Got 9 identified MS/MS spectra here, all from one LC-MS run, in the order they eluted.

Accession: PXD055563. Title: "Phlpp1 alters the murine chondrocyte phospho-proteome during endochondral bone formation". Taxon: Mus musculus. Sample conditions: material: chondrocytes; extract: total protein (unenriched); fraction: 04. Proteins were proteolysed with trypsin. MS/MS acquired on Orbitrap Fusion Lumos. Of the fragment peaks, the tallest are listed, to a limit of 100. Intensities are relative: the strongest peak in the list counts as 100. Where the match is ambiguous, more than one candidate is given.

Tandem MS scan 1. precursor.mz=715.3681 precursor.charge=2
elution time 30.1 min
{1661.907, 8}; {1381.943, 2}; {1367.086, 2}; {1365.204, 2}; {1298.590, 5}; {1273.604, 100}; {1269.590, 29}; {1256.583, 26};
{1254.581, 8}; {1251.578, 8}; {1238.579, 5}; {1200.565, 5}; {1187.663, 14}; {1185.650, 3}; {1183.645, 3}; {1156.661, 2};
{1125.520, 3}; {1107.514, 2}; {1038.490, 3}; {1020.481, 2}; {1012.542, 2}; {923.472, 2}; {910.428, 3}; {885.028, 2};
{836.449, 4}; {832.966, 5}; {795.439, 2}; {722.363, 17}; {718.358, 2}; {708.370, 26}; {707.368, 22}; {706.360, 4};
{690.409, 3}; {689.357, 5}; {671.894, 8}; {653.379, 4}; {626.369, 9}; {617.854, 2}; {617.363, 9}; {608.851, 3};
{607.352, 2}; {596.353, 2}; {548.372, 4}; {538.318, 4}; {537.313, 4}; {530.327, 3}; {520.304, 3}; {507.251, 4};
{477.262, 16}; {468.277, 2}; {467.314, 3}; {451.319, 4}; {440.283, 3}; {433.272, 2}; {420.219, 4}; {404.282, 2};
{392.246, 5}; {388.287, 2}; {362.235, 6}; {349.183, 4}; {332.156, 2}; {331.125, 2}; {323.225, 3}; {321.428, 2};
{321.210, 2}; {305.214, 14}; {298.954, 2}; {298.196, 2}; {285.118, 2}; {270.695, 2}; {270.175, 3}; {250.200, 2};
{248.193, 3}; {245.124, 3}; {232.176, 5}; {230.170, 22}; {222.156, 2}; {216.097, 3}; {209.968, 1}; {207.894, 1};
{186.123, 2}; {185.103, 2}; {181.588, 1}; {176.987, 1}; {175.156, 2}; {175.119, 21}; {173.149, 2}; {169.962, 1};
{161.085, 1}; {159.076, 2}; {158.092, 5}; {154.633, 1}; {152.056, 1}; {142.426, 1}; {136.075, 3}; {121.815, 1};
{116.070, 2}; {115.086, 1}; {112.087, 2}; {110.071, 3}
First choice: (+304.21)-SQSDLSSASSR isolated at M+1
Assignment confidence: 99%
Other possibilities: none
Modified residues: a TMTpro tag on the N-terminus
Intensity explained: 24%
Observed mass: 1428.722 Da (M+1 peak)
Order not fixed by the main ion series: S3-D4, L5-S6
Explained peaks: 175.12 y1 +R, 349.18 y3 +SS, 420.22 y4 +A, 507.25 y5 +S, 707.37 y7 +LS, 392.25 b1 +(+304.21)-S, 520.30 b2 +Q, 722.36 b4 +SD, 158.09 y1-NH3, 245.12 y2-NH3, 332.16 y3-NH3, 689.36 y7-H2O, 112.09 Imm-R-NH3, 305.21 tag ion, 708.37 y7 iso1

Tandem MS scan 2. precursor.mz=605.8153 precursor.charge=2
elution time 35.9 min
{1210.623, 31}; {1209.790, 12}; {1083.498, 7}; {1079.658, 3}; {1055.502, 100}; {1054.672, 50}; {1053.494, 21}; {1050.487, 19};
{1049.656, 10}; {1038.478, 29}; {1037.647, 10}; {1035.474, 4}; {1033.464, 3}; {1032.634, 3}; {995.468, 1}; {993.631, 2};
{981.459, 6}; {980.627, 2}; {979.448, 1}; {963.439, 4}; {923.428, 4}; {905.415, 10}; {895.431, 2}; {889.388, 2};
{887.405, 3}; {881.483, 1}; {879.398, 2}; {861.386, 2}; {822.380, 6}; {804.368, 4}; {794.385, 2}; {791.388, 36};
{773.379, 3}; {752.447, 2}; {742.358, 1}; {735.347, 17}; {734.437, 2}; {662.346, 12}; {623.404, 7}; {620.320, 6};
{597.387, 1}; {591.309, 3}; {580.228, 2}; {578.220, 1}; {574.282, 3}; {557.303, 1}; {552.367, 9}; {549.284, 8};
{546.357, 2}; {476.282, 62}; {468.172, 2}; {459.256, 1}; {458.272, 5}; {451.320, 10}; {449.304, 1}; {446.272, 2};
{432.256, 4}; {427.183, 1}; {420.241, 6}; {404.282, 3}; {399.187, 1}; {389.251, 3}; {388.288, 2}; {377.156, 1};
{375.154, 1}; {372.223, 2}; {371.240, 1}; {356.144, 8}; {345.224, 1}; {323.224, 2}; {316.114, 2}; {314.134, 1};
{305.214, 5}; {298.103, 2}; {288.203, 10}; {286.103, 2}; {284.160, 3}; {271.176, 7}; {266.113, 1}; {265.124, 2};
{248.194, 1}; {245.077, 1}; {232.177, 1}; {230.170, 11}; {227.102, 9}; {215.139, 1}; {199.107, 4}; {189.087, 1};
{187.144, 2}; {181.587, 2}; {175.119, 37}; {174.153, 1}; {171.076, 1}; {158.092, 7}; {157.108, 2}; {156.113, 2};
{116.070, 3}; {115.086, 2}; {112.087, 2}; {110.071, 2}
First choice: (+304.21)-DEADSTLR
Assignment confidence: 99%
Other possibilities: none
Modified residues: a TMTpro tag on the N-terminus
Precursor mass error: -0.1 ppm
Intensity explained: 42%
Observed mass: 1209.616 Da
Cleavage: one end was not made by the enzyme
Order not fixed by the main ion series: none
Explained peaks: 175.12 y1 +R, 288.20 y2 +L, 389.25 y3 +T, 476.28 y4 +S, 591.31 y5 +D, 662.35 y6 +A, 791.39 y7 +E, 420.24 b1 +(+304.21)-D, 549.28 b2 +E, 620.32 b3 +A, 735.35 b4 +D, 822.38 b5 +S, 923.43 b6 +T, 157.11 y1-H2O, 158.09 y1-NH3, 271.18 y2-NH3, 371.24 y3-H2O, 372.22 y3-NH3, 458.27 y4-H2O, 459.26 y4-NH3, 574.28 y5-NH3, 773.38 y7-H2O, 804.37 b5-H2O, 905.42 b6-H2O, 794.39 a5, 895.43 a6, 1210.62 prec, 298.10 internal-EAD-H2O, 316.11 internal-EAD, 112.09 Imm-R-NH3, 305.21 tag ion

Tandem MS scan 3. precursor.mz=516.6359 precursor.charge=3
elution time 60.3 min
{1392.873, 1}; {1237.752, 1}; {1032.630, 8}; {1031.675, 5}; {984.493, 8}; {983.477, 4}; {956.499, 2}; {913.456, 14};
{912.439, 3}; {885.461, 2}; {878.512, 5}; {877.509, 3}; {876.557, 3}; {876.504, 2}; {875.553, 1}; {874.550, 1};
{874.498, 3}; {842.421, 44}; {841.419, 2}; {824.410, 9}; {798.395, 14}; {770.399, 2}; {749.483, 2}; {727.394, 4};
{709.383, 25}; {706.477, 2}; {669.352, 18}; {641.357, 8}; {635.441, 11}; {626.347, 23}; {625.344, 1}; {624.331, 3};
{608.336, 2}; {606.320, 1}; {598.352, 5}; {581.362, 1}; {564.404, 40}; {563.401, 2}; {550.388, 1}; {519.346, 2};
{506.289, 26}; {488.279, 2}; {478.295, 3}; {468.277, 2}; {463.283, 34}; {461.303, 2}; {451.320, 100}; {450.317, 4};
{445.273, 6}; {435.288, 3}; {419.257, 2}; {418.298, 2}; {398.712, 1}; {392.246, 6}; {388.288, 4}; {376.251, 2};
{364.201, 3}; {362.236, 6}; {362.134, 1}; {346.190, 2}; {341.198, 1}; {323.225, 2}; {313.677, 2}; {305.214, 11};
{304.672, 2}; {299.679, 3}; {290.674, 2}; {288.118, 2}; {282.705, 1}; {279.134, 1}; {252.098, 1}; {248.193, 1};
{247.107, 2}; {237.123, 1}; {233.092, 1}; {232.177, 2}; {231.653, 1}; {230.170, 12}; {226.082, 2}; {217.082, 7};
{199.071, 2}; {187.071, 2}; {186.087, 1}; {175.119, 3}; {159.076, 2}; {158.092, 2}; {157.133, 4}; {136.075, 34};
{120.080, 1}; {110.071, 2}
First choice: (+304.21)-SNYENALK(+304.21) isolated at M+1
Assignment confidence: 90%
Other possibilities: none
Modified residues: a TMTpro tag on the N-terminus and a TMTpro tag on K8
Intensity explained: 47%
Observed mass: 1546.886 Da (M+1 peak)
Order not fixed by the main ion series: none
Explained peaks: 451.32 y1 +K(+304.21), 564.40 y2 +L, 282.71 y2^2, 635.44 y3 +A, 749.48 y4 +N, 392.25 b1 +(+304.21)-S, 506.29 b2 +N, 669.35 b3 +Y, 798.40 b4 +E, 912.44 b5 +N, 983.48 b6 +A, 488.28 b2-H2O, 478.30 a2, 641.36 a3, 770.40 a4, 158.09 internal-NA-CO, 186.09 internal-NA, 136.08 Imm-Y, 305.21 tag ion

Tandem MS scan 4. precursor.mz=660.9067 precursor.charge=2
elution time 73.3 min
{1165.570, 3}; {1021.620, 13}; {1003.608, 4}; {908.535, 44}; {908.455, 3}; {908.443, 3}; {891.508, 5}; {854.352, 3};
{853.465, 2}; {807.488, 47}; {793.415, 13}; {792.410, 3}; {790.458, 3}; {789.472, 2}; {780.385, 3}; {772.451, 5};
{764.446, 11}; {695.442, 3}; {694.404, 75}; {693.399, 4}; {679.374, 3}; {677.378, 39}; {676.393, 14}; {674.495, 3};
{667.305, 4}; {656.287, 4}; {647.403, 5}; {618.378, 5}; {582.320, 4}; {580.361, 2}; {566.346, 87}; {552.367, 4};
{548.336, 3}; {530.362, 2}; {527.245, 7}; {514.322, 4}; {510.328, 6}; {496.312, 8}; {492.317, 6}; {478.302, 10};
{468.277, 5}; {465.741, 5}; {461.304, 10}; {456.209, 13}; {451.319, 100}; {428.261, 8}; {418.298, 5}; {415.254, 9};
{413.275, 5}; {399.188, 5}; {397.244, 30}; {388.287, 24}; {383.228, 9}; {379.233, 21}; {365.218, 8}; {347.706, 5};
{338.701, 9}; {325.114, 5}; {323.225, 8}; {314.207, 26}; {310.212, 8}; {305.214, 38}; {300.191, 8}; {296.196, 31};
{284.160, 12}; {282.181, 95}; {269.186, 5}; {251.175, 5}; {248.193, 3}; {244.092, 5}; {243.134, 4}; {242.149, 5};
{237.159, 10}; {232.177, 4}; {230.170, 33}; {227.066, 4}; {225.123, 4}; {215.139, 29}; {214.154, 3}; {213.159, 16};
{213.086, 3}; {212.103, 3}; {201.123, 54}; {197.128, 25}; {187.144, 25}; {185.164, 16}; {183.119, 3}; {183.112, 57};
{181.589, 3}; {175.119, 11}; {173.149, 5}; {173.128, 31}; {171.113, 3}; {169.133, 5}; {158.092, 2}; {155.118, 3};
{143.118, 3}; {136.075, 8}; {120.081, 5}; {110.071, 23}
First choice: VTVLTLQDK(+304.21)
Assignment confidence: 99%
Other possibilities: none
Modified residues: a TMTpro tag on K9
Precursor mass error: +0.3 ppm
Intensity explained: 67%
Observed mass: 1319.799 Da
Order not fixed by the main ion series: V1-T2
Explained peaks: 451.32 y1 +K(+304.21), 566.35 y2 +D, 694.40 y3 +Q, 807.49 y4 +L, 908.54 y5 +T, 1021.62 y6 +L, 201.12 b2 +VT, 300.19 b3 +V, 413.28 b4 +L, 514.32 b5 +T, 548.34 y2-H2O, 676.39 y3-H2O, 677.38 y3-NH3, 789.47 y4-H2O, 790.46 y4-NH3, 891.51 y5-NH3, 1003.61 y6-H2O, 183.11 b2-H2O, 282.18 b3-H2O, 496.31 b5-H2O, 853.47 b8-NH3, 173.13 a2, 185.16 internal-VL-CO, 187.14 internal-LT-CO, 197.13 internal-LT-H2O, 213.16 internal-VL, 214.15 internal-LQ-CO, 215.14 internal-LT, 242.15 internal-LQ, 244.09 internal-QD, 296.20 internal-TVL-H2O, 314.21 internal-TVL, 415.25 internal-TVLT, 305.21 tag ion

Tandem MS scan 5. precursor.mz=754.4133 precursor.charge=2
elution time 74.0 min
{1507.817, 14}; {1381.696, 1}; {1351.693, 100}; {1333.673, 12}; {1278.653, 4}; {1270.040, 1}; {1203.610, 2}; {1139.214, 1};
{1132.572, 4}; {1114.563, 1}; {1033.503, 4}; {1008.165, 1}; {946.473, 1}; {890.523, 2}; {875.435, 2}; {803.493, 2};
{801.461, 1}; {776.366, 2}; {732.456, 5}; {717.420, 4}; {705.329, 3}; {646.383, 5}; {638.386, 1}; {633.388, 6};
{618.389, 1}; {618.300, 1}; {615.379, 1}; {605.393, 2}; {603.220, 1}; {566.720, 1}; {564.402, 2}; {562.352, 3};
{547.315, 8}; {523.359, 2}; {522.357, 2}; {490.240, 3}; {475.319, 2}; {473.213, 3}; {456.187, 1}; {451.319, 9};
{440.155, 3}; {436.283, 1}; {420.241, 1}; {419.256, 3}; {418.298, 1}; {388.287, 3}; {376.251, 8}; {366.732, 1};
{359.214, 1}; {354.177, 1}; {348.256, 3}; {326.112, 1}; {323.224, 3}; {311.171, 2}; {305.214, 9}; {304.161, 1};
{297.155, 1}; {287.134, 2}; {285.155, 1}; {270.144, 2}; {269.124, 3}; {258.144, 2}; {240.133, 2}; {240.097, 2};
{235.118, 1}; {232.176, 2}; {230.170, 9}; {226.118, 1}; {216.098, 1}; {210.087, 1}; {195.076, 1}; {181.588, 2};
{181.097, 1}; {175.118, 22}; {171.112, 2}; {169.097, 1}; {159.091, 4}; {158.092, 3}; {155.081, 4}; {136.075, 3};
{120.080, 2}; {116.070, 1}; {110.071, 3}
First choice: (+304.21)-AVSAVASQWER
Assignment confidence: 99%
Other possibilities: none
Modified residues: a TMTpro tag on the N-terminus
Precursor mass error: +0.3 ppm
Intensity explained: 34%
Observed mass: 1506.812 Da
Cleavage: one end was not made by the enzyme
Order not fixed by the main ion series: none
Explained peaks: 175.12 y1 +R, 304.16 y2 +E, 490.24 y3 +W, 618.30 y4 +Q, 705.33 y5 +S, 776.37 y6 +A, 875.44 y7 +V, 946.47 y8 +A, 1033.50 y9 +S, 1132.57 y10 +V, 376.25 b1 +(+304.21)-A, 475.32 b2 +V, 562.35 b3 +S, 633.39 b4 +A, 732.46 b5 +V, 803.49 b6 +A, 890.52 b7 +S, 158.09 y1-NH3, 287.13 y2-NH3, 473.21 y3-NH3, 1114.56 y10-H2O, 615.38 b4-H2O, 348.26 a1, 605.39 a4, 1507.82 prec, 240.13 internal-VSA-H2O, 258.14 internal-VSA, 159.09 Imm-W, 305.21 tag ion

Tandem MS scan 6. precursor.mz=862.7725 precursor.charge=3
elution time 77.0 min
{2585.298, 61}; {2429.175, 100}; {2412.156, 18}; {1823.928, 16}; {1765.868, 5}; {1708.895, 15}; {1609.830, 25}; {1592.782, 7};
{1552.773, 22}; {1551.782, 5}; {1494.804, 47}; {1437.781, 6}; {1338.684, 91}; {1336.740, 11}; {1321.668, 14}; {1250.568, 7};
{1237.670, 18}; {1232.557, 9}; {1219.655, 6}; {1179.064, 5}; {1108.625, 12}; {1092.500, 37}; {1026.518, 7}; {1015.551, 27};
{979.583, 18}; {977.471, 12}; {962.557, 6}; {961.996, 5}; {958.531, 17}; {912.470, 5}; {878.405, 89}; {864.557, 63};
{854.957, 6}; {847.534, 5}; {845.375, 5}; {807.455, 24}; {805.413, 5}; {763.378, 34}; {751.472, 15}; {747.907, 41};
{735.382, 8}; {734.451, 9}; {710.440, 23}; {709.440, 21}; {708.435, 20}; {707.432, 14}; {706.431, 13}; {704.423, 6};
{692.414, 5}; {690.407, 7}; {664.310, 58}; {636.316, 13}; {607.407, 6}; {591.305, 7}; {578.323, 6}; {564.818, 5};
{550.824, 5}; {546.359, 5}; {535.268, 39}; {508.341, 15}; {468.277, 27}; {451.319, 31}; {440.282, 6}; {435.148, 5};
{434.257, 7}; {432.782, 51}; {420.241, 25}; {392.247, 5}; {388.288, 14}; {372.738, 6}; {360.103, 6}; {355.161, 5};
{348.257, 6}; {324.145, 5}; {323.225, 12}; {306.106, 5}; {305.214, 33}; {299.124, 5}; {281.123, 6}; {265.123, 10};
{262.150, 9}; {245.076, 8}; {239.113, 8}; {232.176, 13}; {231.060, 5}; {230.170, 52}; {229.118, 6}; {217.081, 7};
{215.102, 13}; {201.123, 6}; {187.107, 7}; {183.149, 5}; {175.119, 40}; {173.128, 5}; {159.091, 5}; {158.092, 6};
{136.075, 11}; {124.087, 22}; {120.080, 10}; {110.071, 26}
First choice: (+304.21)-DDEVDVDGTVEEDLGK(+304.21)SR
Assignment confidence: 99%
Other possibilities: none
Modified residues: a TMTpro tag on the N-terminus and a TMTpro tag on K16
Precursor mass error: +0.1 ppm
Intensity explained: 50%
Observed mass: 2585.296 Da
Cleavage: one end was not made by the enzyme
Order not fixed by the main ion series: G15-K16
Explained peaks: 175.12 y1 +R, 262.15 y2 +S, 751.47 y4 +GK(+304.21), 864.56 y5 +L, 432.78 y5^2, 979.58 y6 +D, 1108.63 y7 +E, 1237.67 y8 +E, 1336.74 y9 +V, 1437.78 y10 +T, 1494.80 y11 +G, 747.91 y11^2, 1609.83 y12 +D, 805.41 y12^2, 1708.90 y13 +V, 854.96 y13^2, 1823.93 y14 +D, 912.47 y14^2, 962.00 y15^2 +V, 1026.52 y16^2 +E, 420.24 b1 +(+304.21)-D, 535.27 b2 +D, 664.31 b3 +E, 763.38 b4 +V, 878.41 b5 +D, 977.47 b6 +V, 1092.50 b7 +D, 1250.57 b9 +GT, 158.09 y1-NH3, 734.45 y4-NH3, 847.53 y5-NH3, 962.56 y6-NH3, 1219.66 y8-H2O, 1232.56 b9-H2O, 392.25 a1, 636.32 a3, 735.38 a4, 173.13 internal-TV-CO, 187.11 internal-VD-CO, 201.12 internal-TV, 215.10 internal-VD, 217.08 internal-DE-CO, 229.12 internal-EV, 245.08 internal-DE, 305.21 tag ion

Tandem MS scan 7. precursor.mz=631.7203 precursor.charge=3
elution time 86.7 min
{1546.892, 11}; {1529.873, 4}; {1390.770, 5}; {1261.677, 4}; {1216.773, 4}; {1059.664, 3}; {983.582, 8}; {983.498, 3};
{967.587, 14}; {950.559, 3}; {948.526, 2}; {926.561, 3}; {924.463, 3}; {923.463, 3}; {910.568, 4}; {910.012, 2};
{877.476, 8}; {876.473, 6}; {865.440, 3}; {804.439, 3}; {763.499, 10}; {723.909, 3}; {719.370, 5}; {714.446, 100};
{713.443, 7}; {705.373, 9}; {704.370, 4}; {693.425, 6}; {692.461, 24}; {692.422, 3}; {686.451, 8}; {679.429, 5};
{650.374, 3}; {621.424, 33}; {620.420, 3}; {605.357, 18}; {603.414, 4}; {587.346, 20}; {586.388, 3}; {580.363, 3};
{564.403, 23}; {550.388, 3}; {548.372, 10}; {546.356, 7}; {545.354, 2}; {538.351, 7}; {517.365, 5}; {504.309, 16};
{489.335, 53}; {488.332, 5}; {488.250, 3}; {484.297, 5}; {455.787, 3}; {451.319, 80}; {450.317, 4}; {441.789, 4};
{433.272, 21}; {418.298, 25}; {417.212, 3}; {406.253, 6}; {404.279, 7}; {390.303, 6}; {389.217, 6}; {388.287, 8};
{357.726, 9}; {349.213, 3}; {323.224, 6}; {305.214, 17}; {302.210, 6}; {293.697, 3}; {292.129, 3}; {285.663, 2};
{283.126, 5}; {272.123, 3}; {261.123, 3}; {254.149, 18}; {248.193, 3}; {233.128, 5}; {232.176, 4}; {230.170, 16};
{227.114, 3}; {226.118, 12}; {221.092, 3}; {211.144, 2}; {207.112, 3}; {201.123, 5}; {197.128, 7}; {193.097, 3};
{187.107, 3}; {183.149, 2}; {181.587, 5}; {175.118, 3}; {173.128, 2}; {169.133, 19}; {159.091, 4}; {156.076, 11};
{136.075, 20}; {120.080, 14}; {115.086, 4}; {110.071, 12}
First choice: (+304.21)-IAPQPVGYAAGLK(+304.21)
Assignment confidence: 99%
Other possibilities: none
Modified residues: a TMTpro tag on the N-terminus and a TMTpro tag on K13
Precursor mass error: +0.5 ppm
Intensity explained: 55%
Observed mass: 1892.139 Da
Cleavage: one end was not made by the enzyme
Order not fixed by the main ion series: P5-V6
Explained peaks: 451.32 y1 +K(+304.21), 564.40 y2 +L, 621.42 y3 +G, 692.46 y4 +A, 763.50 y5 +A, 926.56 y6 +Y, 983.58 y7 +G, 418.30 b1 +(+304.21)-I, 489.34 b2 +A, 586.39 b3 +P, 714.45 b4 +Q, 910.57 b6 +PV, 967.59 b7 +G, 603.41 y3-H2O, 950.56 b7-NH3, 390.30 a1, 686.45 a4, 169.13 internal-PV-CO, 193.10 internal-GY-CO, 197.13 internal-PV, 221.09 internal-GY, 226.12 internal-PQ, 254.15 internal-PVG, 292.13 internal-GYA, 417.21 internal-PVGY, 488.25 internal-PVGYA, 136.08 Imm-Y, 305.21 tag ion

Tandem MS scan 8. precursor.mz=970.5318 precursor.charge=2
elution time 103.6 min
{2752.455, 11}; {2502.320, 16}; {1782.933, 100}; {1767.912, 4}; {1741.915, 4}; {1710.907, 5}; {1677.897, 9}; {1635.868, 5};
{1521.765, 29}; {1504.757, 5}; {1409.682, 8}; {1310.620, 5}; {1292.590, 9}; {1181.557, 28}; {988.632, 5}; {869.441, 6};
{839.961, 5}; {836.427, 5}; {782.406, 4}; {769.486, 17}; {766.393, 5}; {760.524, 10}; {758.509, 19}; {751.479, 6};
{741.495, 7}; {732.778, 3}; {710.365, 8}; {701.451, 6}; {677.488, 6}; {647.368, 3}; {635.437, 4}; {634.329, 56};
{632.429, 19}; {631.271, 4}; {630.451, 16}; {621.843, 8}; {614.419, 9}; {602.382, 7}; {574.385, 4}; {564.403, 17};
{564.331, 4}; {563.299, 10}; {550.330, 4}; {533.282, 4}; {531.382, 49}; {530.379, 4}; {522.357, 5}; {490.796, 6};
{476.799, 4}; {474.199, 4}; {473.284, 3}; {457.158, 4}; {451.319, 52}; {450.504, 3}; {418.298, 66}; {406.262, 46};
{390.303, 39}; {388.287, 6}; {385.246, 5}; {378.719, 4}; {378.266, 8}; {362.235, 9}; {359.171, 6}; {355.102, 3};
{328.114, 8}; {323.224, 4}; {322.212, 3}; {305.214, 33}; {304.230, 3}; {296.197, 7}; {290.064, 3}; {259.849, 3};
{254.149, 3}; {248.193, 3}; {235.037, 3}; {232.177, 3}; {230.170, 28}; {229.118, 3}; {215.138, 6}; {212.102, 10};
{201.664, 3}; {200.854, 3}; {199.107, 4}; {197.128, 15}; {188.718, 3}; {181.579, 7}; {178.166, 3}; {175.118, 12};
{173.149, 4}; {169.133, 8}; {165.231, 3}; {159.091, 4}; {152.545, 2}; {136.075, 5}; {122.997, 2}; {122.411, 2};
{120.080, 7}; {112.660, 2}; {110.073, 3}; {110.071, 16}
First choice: (+304.21)-ILVQPTFSDTWATR isolated at M+1
Assignment confidence: 99%
Other possibilities: none
Modified residues: a TMTpro tag on the N-terminus
Intensity explained: 35%
Observed mass: 1939.049 Da (M+1 peak)
Order not fixed by the main ion series: P5-D9, W11-T13
Explained peaks: 175.12 y1 +R, 533.28 y4 +WAT, 634.33 y5 +T, 1181.56 y10, 1521.77 y13 +LVQ, 418.30 b1 +(+304.21)-I, 531.38 b2 +L, 630.45 b3 +V, 758.51 b4 +Q, 1292.59 y11-NH3, 390.30 a1, 359.17 internal-TWA, 474.20 internal-DTWA, 120.08 Imm-F, 159.09 Imm-W, 305.21 tag ion

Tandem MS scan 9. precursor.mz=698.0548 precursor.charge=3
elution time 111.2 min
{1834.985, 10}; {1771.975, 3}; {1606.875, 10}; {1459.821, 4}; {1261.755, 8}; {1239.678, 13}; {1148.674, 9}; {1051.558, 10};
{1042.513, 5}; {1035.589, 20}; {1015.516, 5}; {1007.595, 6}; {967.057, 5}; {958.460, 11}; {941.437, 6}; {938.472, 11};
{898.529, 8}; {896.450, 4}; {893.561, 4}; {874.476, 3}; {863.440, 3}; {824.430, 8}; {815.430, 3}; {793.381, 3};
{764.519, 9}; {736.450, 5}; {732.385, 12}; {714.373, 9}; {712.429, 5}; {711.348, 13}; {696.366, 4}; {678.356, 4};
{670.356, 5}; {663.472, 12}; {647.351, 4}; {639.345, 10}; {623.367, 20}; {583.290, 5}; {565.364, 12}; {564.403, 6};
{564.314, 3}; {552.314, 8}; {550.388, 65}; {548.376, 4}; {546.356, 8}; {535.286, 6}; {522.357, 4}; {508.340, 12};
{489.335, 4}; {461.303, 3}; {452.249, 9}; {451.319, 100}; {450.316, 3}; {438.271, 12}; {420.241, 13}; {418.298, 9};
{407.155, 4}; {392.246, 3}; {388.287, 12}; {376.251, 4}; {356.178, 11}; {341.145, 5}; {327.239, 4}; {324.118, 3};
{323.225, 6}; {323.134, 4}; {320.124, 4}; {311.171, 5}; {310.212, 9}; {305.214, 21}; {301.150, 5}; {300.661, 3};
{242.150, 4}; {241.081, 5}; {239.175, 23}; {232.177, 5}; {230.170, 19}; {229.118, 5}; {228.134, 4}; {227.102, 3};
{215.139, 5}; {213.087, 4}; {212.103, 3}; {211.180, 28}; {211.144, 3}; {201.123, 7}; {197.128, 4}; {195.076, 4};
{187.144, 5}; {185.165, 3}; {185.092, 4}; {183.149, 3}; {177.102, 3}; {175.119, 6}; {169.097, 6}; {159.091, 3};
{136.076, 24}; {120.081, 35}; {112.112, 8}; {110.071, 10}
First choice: (+304.21)-M(+15.99)MQINLTGFLN(+0.98)GK(+304.21)
Assignment confidence: 95%
Other possibilities: none
Modified residues: a TMTpro tag on the N-terminus, oxidation on M1, deamidation on N11 and a TMTpro tag on K13
Precursor mass error: +3.4 ppm
Intensity explained: 28%
Observed mass: 2091.143 Da
Order not fixed by the main ion series: T7-F9
Explained peaks: 451.32 y1 +K(+304.21), 508.34 y2 +G, 623.37 y3 +N(+0.98), 736.45 y4 +L, 452.25 b1 +(+304.21)-M(+15.99), 583.29 b2 +M, 711.35 b3 +Q, 824.43 b4 +I, 938.47 b5 +N, 1051.56 b6 +L, 647.35 b3-CH4SO, 874.48 b5-CH4SO, 120.08 Imm-F, 305.21 tag ion